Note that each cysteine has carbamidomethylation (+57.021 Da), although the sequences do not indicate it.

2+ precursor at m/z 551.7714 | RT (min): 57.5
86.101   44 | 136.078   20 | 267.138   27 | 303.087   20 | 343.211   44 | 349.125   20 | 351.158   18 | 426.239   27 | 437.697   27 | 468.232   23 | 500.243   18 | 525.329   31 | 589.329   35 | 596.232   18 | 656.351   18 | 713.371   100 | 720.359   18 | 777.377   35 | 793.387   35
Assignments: y3 (343.211), y6 (720.359), y7 (777.377), y6-CH4SO (656.351), b8-CH4SO (793.387)
Top hit: IDPGMVM(+15.99)PAR, 70% / IDPGM(+15.99)VMPAR, 20%
Too few site-determining ions to place the modification firmly.
Protein: Flagellar hook protein FlgE (flgE, P50610) | Taxon: Helicobacter pylori

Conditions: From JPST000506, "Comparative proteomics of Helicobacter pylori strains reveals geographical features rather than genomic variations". Conditions of this sample: organism: Helicobacter pylori. Digestion protease: trypsin.